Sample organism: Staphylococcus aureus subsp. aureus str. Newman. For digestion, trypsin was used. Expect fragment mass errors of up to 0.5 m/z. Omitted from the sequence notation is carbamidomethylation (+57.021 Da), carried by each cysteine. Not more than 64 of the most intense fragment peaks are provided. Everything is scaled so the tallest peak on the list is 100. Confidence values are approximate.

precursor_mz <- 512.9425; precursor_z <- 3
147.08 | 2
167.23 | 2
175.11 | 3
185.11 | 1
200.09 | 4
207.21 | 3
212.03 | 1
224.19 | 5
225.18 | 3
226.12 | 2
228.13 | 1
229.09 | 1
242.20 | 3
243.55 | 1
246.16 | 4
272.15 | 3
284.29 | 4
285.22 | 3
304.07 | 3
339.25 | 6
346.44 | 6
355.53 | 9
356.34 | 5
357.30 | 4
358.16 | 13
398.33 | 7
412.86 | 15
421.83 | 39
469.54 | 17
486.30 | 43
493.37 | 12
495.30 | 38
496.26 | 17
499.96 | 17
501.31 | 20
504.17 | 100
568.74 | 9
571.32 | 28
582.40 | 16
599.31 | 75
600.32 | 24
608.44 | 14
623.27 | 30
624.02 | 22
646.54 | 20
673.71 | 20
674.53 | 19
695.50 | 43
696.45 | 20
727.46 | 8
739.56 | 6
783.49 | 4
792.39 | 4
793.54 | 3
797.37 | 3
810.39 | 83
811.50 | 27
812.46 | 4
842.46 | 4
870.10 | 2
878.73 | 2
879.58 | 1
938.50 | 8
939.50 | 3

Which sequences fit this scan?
{"RGSANLKDSYAQVK": "99%"}

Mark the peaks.
| m/z | ion |
|---|---|
| 246.16 | y2 |
| 355.53 | b7-H2O²⁺ |
| 421.83 | b8²⁺ |
| 486.30 | b5 |
| 571.32 | a6 |
| 582.40 | b11²⁺ or b6-NH3 |
| 599.31 | b6 |
| 600.32 | b6+i |
| 608.44 | y5 |
| 646.54 | b12²⁺ |
| 695.50 | y6 |
| 696.45 | y6+i |
| 727.46 | b7 |
| 792.39 | y7-H2O |
| 810.39 | y7 |
| 811.50 | y7+i |
| 842.46 | b8 |
| 938.50 | y8 |
| 939.50 | y8+i |